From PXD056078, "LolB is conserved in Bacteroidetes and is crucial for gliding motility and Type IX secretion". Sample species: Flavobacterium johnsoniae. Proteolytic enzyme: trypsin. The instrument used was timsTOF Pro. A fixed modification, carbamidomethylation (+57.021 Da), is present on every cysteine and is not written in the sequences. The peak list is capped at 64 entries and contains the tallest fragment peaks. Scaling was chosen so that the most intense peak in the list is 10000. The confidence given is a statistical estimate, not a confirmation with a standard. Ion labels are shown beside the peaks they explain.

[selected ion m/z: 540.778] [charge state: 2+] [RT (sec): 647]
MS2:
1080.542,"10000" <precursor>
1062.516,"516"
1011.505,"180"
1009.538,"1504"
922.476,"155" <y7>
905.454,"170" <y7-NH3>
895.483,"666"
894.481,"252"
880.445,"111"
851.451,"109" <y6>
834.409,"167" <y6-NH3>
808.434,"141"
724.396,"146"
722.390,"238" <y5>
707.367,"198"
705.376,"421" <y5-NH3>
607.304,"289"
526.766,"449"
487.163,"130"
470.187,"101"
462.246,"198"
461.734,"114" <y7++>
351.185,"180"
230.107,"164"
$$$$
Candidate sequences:
1. ASAEVEYRR: 0.90
Modifications: none
Share of listed intensity explained: 69%
Bond coverage: 3 of 8
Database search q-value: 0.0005
Protein: Aminopeptidase (SAMN05444388_11423, A0A1M5UJM0)
Order not shown by the fragments: A1-S2, V5-R9